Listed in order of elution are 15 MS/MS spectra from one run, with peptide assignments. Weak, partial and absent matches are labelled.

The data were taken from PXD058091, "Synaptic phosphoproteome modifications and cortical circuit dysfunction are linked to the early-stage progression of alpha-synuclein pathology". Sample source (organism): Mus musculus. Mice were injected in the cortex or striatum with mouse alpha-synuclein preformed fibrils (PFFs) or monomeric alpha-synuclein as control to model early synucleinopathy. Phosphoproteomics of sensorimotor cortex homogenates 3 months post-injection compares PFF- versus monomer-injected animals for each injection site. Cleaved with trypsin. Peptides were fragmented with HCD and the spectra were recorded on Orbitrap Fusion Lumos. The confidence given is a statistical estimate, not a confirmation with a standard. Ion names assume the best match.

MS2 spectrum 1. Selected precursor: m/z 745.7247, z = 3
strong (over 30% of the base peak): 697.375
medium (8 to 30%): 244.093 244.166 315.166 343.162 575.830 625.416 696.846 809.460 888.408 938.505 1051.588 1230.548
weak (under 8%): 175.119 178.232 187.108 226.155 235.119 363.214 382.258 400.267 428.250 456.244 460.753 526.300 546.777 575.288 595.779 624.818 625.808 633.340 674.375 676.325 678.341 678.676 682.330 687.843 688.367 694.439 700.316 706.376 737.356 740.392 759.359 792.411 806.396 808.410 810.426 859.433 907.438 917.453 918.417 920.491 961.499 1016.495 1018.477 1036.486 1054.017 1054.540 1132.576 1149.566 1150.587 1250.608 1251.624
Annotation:
- 676.325: y5
- 888.408: y7
- 1016.495: y8
- 1250.608: y10
- 625.808: y10²⁺
- 961.499: y16²⁺
- 1054.017: y18²⁺
- 674.375: b12²⁺
- 917.453: y15-NH3²⁺
Match: KGQAVELMKPHKPDREDEK
Probability: 90%
Elemental formula: C95H159N29O31S; Theoretical neutral mass: 2234.1478 Da; Bonds covered: 6 of 18; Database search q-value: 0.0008; Organism: Mus musculus

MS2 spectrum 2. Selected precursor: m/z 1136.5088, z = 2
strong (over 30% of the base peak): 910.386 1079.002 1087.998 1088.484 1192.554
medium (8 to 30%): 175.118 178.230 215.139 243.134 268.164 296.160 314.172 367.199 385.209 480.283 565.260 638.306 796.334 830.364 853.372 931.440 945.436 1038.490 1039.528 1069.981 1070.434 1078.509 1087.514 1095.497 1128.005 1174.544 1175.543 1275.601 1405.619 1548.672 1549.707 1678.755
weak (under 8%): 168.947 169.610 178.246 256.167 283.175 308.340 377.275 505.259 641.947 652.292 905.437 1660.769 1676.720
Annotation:
- 175.118: y1
- 565.260: y5
- 652.292: y6
- 796.334: y8
- 853.372: y9
- 910.386: y10
- 1038.490: y11
- 1095.497: y12
- 1192.554: y13
- 243.134: b2
- 314.172: b3
- 385.209: b4
- 1174.544: y13-H2O
- 1175.543: y13-NH3
- 1275.601: y14-H3PO4
- 638.306: y14-H3PO4²⁺
- 1548.672: y17-H3PO4
- 296.160: b3-H2O
- 367.199: b4-H2O
- 480.283: b5-H2O
- 215.139: a2
- 1087.514: parent-H3PO4²⁺
- 1128.005: parent-NH3²⁺
- 256.167: LAA internal
- 283.175: PGK internal
Match: ELAALQGSET[Phospho]PGKGGGSSSSSER
Probability: 98%
Elemental formula: C87H147N28O41P; Theoretical neutral mass: 2271.0016 Da; Bonds covered: 12 of 22; Organism: Mus musculus

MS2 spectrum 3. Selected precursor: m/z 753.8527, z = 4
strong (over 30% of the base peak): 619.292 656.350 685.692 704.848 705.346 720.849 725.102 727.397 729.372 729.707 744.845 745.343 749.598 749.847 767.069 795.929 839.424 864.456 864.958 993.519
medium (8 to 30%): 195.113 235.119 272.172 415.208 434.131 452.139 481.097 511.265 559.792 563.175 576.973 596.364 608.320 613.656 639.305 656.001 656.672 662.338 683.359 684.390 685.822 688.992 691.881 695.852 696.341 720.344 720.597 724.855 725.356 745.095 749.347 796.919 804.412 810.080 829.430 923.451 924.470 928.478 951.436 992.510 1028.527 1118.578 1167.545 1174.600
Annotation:
- 272.172: y2
- 596.364: y5
- 656.350: y14²⁺
- 691.881: y15²⁺
- 727.397: y16²⁺
- 795.929: y17²⁺
- 864.456: y18²⁺
- 928.478: y19²⁺
- 992.510: y20²⁺
- 685.692: y21³⁺
- 729.372: y22³⁺
- 767.069: y23³⁺
- 810.080: y24³⁺
- 683.359: y15-NH3²⁺
- 481.097: b4-NH3
- 749.347: parent-H2O⁴⁺
- 749.598: parent-NH3⁴⁺
- 729.707: y22³⁺ isotope
- 749.847: parent-NH3⁴⁺ isotope
- 864.958: y18²⁺ isotope
Match: QS[Phospho]SDSELMAQQHHAASTGLASAAGPARPR
Probability: 45%
Other contenders: QSS[Phospho]DSELMAQQHHAASTGLASAAGPARPR 30%; QSSDS[Phospho]ELMAQQHHAASTGLASAAGPARPR 15%
The site of the modification is ambiguous.
Organism: Mus musculus

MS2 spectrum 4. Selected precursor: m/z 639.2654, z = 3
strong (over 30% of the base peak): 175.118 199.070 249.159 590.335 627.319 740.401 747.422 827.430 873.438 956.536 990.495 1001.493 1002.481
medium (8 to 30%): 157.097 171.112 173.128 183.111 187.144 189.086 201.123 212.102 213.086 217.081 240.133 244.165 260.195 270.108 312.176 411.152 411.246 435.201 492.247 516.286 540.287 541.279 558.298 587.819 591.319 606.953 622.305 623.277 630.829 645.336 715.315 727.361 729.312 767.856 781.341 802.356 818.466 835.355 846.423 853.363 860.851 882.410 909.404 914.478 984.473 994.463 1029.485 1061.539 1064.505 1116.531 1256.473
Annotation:
- 175.118: y1
- 312.176: y2
- 411.246: y3
- 540.287: y4
- 627.319: y5
- 740.401: y6
- 827.430: y7
- 914.478: y8
- 1029.485: y9
- 1116.531: y10
- 623.277: y11²⁺
- 171.112: b2
- 715.315: y13-H3PO4²⁺
- 240.133: b3-H2O
Match: IGSMS[Phospho]DESDSSLSEVHR
Probability: 75%
Other contenders: IGS[Phospho]MSDESDSSLSEVHR 20%
The site of the modification is ambiguous.
Organism: Mus musculus

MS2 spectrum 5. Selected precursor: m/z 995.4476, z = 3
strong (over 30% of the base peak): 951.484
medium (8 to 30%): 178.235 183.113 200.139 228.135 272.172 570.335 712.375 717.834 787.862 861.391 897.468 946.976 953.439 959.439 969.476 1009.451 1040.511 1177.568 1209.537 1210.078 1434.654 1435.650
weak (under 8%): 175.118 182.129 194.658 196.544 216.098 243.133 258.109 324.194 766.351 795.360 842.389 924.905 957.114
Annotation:
- 175.118: y1
- 272.172: y2
- 712.375: y6
- 969.476: y8
- 1040.511: y9
- 1177.568: y10
- 1434.654: y12
- 717.834: y12²⁺
- 228.135: b2
- 787.862: y14-H3PO4²⁺
- 324.194: b3-NH3
- 951.484: b9-H2O
- 959.439: b18-H3PO4²⁺
- 200.139: a2
- 216.098: QS internal
- 243.133: LE internal
- 258.109: QE internal
- 1435.650: y12 isotope
Match: QVLEGQSQVVEDAS[Phospho]PC[Carbamidomethyl]HAQEPQSQPR
Probability: 85%
Elemental formula: C119H191N38O48PS; Theoretical neutral mass: 2983.3131 Da; Bonds covered: 8 of 25; Organism: Mus musculus

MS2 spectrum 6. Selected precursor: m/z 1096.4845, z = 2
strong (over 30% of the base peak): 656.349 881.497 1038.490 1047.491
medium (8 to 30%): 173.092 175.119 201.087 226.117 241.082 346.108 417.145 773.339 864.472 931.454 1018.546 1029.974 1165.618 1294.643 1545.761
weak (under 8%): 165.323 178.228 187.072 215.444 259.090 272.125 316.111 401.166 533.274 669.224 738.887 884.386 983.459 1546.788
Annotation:
- 175.119: y1
- 656.349: y5
- 881.497: y7
- 1018.546: y8
- 1165.618: y9
- 346.108: b3
- 417.145: b4
- 864.472: y7-NH3
- 738.887: y12-H3PO4²⁺
- 187.072: a2
- 1047.491: parent-H3PO4²⁺
- 226.117: PQ internal
Match: [Acetyl]-GDMANSS[Phospho]IEFHPKPQQQR
Probability: 90%
Other contenders: [Acetyl]-GDMANS[Phospho]SIEFHPKPQQQR 10%
The site of the modification is ambiguous.
Elemental formula: C89H139N28O33PS; Theoretical neutral mass: 2190.9518 Da; Bonds covered: 7 of 17; Organism: Mus musculus

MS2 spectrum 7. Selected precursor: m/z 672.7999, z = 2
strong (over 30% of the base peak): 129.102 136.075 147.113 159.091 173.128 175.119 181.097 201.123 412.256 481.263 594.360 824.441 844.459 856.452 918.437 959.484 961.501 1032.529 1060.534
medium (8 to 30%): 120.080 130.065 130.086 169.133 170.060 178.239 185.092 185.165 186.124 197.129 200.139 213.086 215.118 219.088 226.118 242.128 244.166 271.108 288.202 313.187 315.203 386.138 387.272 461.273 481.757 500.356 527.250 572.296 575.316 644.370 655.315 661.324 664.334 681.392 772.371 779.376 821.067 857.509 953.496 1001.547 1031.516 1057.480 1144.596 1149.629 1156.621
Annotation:
- 147.113: y1
- 315.203: y3
- 412.256: y4
- 779.376: y7
- 1057.480: y9
- 129.102: y1-H2O
- 130.086: y1-NH3
- 200.139: y2-H2O
- 201.123: y2-NH3
- 594.360: y6-H3PO4
- 681.392: y7-H3PO4
- 844.459: y8-H3PO4
- 959.484: y9-H3PO4
- 1060.534: y10-H3PO4
- 136.075: imm. Y
- 159.091: imm. W
Match: WTDYSLS[Phospho]PPAK
Probability: 95%
Elemental formula: C59H86N13O21P; Theoretical neutral mass: 1343.5799 Da; Bonds covered: 5 of 10; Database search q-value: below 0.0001; Organism: Mus musculus

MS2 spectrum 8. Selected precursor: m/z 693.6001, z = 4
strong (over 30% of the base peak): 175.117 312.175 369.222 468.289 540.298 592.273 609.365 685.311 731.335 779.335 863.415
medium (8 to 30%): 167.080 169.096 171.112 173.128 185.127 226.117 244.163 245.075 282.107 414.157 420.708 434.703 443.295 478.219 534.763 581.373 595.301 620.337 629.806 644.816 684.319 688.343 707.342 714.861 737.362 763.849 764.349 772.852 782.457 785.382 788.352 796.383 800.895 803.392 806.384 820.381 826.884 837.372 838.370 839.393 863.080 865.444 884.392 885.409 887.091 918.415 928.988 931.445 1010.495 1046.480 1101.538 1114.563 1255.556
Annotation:
- 175.117: y1
- 369.222: y3
- 468.289: y4
- 581.373: y5
- 171.112: b2
- 772.852: b16²⁺
- 763.849: b16-H2O²⁺
- 820.381: b17-H2O²⁺
- 764.349: b16-H2O²⁺ isotope
Match: AVSS[Phospho]PPTSPRPGSAATISSSASNIVPPR
Probability: 45%
Other contenders: AVSSPPTS[Phospho]PRPGSAATISSSASNIVPPR 20%; AVS[Phospho]SPPTSPRPGSAATISSSASNIVPPR 10%; AVSSPPTSPRPGS[Phospho]AATISSSASNIVPPR 5%
The site of the modification is ambiguous.
Organism: Mus musculus

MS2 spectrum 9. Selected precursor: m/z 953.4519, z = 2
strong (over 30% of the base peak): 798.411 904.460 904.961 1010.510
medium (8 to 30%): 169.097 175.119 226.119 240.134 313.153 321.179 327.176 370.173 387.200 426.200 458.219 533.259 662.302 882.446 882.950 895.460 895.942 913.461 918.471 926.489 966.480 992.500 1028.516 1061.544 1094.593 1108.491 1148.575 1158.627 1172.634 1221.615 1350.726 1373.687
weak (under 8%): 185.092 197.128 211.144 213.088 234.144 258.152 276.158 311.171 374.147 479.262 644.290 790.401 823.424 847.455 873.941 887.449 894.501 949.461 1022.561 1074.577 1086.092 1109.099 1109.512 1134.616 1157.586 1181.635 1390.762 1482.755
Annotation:
- 175.119: y1
- 387.200: y3
- 798.411: y7
- 1350.726: y12
- 258.152: b2
- 1108.491: b9
- 370.173: y3-NH3
- 327.176: b3-H3PO4
- 458.219: b4-H3PO4
- 1010.510: b9-H3PO4
- 904.460: parent-H3PO4²⁺
- 313.153: PQS internal
- 904.961: parent-H3PO4²⁺ isotope
Match: RTS[Phospho]MPLLNDPQSVPDR
Probability: 75%
Other contenders: RT[Phospho]SMPLLNDPQSVPDR 15%
The site of the modification is ambiguous.
Organism: Mus musculus

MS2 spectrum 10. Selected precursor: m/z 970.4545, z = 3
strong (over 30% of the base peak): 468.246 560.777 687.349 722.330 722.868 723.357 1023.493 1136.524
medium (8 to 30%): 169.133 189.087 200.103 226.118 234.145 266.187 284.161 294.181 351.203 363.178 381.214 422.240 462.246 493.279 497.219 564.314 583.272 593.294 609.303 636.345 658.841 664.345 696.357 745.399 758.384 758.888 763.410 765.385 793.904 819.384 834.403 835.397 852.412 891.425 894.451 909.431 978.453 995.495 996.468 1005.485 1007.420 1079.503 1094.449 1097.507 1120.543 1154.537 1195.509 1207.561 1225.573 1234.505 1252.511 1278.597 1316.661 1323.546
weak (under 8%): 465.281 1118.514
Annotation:
- 234.145: y2
- 381.214: y3
- 468.246: y4
- 583.272: y5
- 696.357: y6
- 1094.449: y10
- 1252.511: y12
- 1323.546: y13
- 189.087: b2
- 664.345: b6
- 763.410: b7
- 894.451: b8
- 1023.493: b9
- 1120.543: b10
- 560.777: b10²⁺
- 609.303: b11²⁺
- 1316.661: b12
- 658.841: b12²⁺
- 687.349: b13²⁺
- 722.868: b14²⁺
- 758.384: b15²⁺
- 793.904: b16²⁺
- 765.385: y7-H3PO4
- 852.412: y8-H3PO4
- 909.431: y9-H3PO4
- 996.468: y10-H3PO4
- 1097.507: y11-H3PO4
- 1154.537: y12-H3PO4
- 1234.505: y12-H2O
- 1225.573: y13-H3PO4
- 284.161: b3-H2O
- 745.399: b7-H2O
- 1005.485: b9-H2O
- 636.345: a6
- 995.495: a9
- 200.103: GAA internal
- 226.118: PQ internal
- 294.181: PPV internal
- 351.203: PPVG internal
- 363.178: PQH internal
- 422.240: PPVGA internal
- 462.246: PQHV internal
- 493.279: PPVGAA internal
- 497.219: HVME internal
- 722.330: PQHVME internal
- 758.888: b15²⁺ isotope
Match: TSLPQHVMEPPVGAAAAGTSGSS[Phospho]LDSFSK
Probability: 80%
Other contenders: TSLPQHVMEPPVGAAAAGTSGS[Phospho]SLDSFSK 15%
The site of the modification is ambiguous.
Organism: Mus musculus

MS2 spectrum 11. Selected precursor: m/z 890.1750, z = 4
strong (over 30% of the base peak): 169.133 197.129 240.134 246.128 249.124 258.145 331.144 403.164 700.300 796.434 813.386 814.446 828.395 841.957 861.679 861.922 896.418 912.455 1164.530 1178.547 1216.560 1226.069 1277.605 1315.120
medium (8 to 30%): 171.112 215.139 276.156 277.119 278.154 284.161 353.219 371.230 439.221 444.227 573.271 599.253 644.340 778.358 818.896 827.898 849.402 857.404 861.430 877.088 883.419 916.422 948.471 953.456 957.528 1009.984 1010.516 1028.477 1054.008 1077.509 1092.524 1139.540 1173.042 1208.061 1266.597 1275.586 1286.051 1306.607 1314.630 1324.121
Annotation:
- 276.156: y2
- 439.221: y3
- 599.253: y4
- 700.300: y5
- 813.386: y6
- 912.455: y7
- 778.358: y12²⁺
- 827.898: y13²⁺
- 896.418: y14²⁺
- 1009.984: y16²⁺
- 171.112: b2
- 331.144: b3
- 444.227: b4
- 573.271: b5
- 814.446: b7
- 953.456: b25³⁺
- 258.145: y2-H2O
- 818.896: y13-H2O²⁺
- 796.434: b7-H2O
- 1010.516: b19-H3PO4²⁺
- 1314.630: b23-H2O²⁺
- 1315.120: b23-NH3²⁺
- 353.219: LEK-H2O internal
- 371.230: LEK internal
- 403.164: C[Carbamidomethyl]LE internal
- 828.395: y13²⁺ isotope
Match: GLC[Carbamidomethyl]LEKLPVS[Phospho]SSTSNLHVDREQDVITC[Carbamidomethyl]YEK
Probability: 30%
Other contenders: GLC[Carbamidomethyl]LEKLPVSS[Phospho]STSNLHVDREQDVITC[Carbamidomethyl]YEK 20%; GLC[Carbamidomethyl]LEKLPVSSS[Phospho]TSNLHVDREQDVITC[Carbamidomethyl]YEK 20%; GLC[Carbamidomethyl]LEKLPVSSSTS[Phospho]NLHVDREQDVITC[Carbamidomethyl]YEK 20%
The site of the modification is ambiguous.
Organism: Mus musculus

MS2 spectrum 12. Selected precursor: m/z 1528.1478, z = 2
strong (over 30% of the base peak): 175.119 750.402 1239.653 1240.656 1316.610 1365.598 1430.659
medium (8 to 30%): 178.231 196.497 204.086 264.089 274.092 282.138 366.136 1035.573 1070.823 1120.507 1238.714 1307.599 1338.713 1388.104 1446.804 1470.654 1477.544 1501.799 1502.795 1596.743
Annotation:
- 175.119: y1
- 750.402: y6
- 1035.573: y9
- 1239.653: y11
- 1338.713: y12
- 1501.799: y13
- 1240.656: y11 isotope
- 1502.795: y13 isotope
Match: LDPYDS[Phospho]S[Phospho]EDDKEYVGFATLPNQVHR
Probability: 40%
Other contenders: LDPY[Phospho]DS[Phospho]SEDDKEYVGFATLPNQVHR 25%; LDPY[Phospho]DSS[Phospho]EDDKEYVGFATLPNQVHR 20%
The site of the modification is ambiguous.
Organism: Mus musculus

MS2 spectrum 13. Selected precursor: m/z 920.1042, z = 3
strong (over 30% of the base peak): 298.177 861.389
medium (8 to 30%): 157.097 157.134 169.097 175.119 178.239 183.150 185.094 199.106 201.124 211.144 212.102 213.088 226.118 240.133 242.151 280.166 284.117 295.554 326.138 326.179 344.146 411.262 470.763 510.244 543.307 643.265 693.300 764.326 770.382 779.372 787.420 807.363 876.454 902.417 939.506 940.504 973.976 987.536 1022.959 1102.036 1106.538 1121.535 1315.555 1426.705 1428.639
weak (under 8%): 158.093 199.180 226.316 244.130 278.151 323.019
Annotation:
- 175.119: y1
- 693.300: y6
- 764.326: y7
- 861.389: y8
- 1121.535: y10
- 242.151: b3
- 158.093: y1-NH3
- 770.382: b8-H2O
- 157.134: a2
- 240.133: PAA internal
Match: AIGTAC[Carbamidomethyl]TLDKLSS[Phospho]PAAFLPAC[Carbamidomethyl]SSPSR
Probability: 40%
Other contenders: AIGTAC[Carbamidomethyl]TLDKLS[Phospho]SPAAFLPAC[Carbamidomethyl]SSPSR 10%; AIGTAC[Carbamidomethyl]T[Phospho]LDKLSSPAAFLPAC[Carbamidomethyl]SSPSR 5%; AIGT[Phospho]AC[Carbamidomethyl]TLDKLSSPAAFLPAC[Carbamidomethyl]SSPSR 5%
The site of the modification is ambiguous.

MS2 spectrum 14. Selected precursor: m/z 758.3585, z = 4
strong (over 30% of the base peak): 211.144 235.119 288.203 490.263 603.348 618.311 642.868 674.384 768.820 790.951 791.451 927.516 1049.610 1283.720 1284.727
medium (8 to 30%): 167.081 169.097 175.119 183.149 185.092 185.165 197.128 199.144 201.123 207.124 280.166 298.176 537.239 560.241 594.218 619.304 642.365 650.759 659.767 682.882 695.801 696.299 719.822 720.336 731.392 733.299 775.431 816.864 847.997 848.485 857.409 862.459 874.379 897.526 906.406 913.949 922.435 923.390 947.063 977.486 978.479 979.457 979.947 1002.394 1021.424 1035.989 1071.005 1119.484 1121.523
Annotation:
- 175.119: y1
- 288.203: y2
- 490.263: y4
- 603.348: y5
- 674.384: y6
- 775.431: y7
- 862.459: y8
- 977.486: y9
- 211.144: b2
- 906.406: b15²⁺
- 857.409: b15-H3PO4²⁺
- 913.949: b16-H3PO4²⁺
- 978.479: b17-H3PO4²⁺
- 1035.989: b18-H3PO4²⁺
- 1119.484: b19-H2O²⁺
- 183.149: a2
Match: LPLPDDHDLS[Phospho]DRELDLEDSTALSDLR
Probability: 90%
Elemental formula: C124H201N34O52P; Theoretical neutral mass: 3029.3867 Da; Bonds covered: 10 of 25; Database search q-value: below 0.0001

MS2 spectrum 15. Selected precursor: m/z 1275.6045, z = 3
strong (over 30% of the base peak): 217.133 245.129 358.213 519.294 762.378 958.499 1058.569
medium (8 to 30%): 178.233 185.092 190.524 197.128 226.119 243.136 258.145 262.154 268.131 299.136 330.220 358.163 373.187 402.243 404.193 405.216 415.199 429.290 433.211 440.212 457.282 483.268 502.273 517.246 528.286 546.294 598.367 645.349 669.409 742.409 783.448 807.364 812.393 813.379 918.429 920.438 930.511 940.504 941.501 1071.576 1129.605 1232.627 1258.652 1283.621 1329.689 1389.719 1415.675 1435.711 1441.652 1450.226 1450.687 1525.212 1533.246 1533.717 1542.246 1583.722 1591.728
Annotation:
- 519.294: y4
- 762.378: y7
- 958.499: y9
- 1071.576: y10
- 1583.722: y14
- 433.211: b4
- 546.294: b5
- 645.349: b6
- 742.409: b7
- 405.216: y3-NH3
- 502.273: y4-NH3
- 940.504: y9-H2O
- 1450.687: y13-H2O
- 268.131: b3-H2O
- 415.199: b4-H2O
- 528.286: b5-H2O
- 258.145: a3
- 358.213: PFI internal
- 373.187: PFQ internal
- 440.212: PVGGE internal
- 457.282: PFIV internal
Match: STPFIVPSSPTEQGGRKDEPMDMS[Phospho]VIPVGGEPFQK
Probability: 55%
Other contenders: STPFIVPSS[Phospho]PTEQGGRKDEPMDMSVIPVGGEPFQK 20%; STPFIVPS[Phospho]SPTEQGGRKDEPMDMSVIPVGGEPFQK 10%
The site of the modification is ambiguous.